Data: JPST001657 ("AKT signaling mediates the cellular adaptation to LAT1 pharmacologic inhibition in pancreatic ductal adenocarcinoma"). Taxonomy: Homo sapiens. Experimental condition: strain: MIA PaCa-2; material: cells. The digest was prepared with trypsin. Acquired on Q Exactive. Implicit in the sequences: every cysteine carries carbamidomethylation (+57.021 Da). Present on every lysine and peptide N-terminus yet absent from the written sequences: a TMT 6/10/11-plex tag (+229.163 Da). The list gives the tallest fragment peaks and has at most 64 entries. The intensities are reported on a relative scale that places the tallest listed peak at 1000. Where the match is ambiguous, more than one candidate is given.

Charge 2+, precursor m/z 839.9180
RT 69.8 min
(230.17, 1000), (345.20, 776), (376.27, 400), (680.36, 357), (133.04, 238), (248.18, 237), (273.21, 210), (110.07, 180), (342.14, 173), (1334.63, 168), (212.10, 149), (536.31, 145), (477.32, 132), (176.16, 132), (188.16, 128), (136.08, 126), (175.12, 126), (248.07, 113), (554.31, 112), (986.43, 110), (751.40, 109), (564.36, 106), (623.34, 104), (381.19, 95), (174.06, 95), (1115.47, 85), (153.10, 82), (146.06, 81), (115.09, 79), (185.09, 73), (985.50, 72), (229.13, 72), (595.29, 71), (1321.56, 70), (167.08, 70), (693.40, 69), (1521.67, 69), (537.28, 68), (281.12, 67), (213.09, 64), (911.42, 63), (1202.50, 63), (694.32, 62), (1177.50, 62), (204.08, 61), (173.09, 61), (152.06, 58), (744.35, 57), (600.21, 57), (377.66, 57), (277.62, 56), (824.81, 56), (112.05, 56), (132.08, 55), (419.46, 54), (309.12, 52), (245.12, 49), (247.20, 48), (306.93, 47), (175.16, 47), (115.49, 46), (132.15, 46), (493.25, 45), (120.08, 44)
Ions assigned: 136.08: Imm-Y, 230.17: tag ion, 345.20: b1, 376.27: y1, 477.32: y2, 493.25: y6²⁺, 537.28: a3, 564.36: y3, 693.40: y4, 694.32: b4, 985.50: y6, 986.43: b6, 1115.47: b7, 1202.50: b8, 1334.63: y9
Possible identities: {"N[Deamidated]GYEYEESTK": "99%"}
Calculated monoisotopic mass: 1677.8139 Da; Precursor error: +4.5 ppm; Precursor neutral mass: 1677.821 Da; Residues whose order the peaks leave open: G2-E4, Y5-E6